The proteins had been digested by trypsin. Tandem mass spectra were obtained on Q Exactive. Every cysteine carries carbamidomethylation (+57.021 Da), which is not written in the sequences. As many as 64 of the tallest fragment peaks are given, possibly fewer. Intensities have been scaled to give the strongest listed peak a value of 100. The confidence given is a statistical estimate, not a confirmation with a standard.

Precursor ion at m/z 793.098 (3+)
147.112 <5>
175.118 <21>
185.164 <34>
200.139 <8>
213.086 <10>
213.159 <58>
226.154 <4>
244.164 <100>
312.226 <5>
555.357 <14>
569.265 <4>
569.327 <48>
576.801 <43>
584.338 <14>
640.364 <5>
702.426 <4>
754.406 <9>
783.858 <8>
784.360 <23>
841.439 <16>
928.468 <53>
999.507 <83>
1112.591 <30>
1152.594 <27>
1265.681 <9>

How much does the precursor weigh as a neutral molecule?
First m/z − 1.00728, then × 3: 2376.272 Da.

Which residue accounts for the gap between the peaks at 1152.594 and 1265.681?
Gap: 113.087 | Match: leucine or isoleucine (L/I) | Residue mass: 113.084

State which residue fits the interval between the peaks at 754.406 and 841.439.
Gap 87.033: serine (S), residue mass 87.032.

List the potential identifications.
VLVTGNPANTNALIASSNAPDIPK
Est. probability: 99%

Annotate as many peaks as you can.
147.112 y1
185.164 a2
213.086 internal PD
213.159 b2
226.154 y2-H2O
244.164 y2
312.226 b3
569.265 internal PANTNA
569.327 y5
584.338 b6
640.364 y6
754.406 y7
841.439 y8
928.468 y9
999.507 y10
1112.591 y11
1152.594 b12
1265.681 b13

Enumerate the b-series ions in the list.
b2, b3, b6, b12 and b13.

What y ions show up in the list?
y1, y2, y5, y6, y7, y8, y9, y10 and y11.

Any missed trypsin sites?
Zero.

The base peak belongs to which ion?
m/z 244.164, ion y2, the last 2 residues (PK), charge 1+.